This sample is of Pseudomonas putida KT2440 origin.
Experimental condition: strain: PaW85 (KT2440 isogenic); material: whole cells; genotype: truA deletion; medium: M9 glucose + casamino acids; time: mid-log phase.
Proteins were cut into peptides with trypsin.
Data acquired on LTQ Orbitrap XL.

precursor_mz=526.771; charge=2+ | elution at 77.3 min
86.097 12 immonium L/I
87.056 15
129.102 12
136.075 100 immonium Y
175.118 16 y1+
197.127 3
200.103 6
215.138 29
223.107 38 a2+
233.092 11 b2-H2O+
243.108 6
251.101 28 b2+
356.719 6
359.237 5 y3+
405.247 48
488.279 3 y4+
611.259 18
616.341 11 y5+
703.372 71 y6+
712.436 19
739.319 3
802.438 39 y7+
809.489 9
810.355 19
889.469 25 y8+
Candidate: YSVSQEALR (99%)
Mods: none | Chemical formula: C45H73N13O16 | Monoisotopic mass: 1051.5298 Da | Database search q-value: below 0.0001 | Protein: oligopeptidase A (prlC, Q88RN3) | Organism: Pseudomonas putida | Measured neutral mass: 1051.527 Da | Stretches of unproven order: A7-L8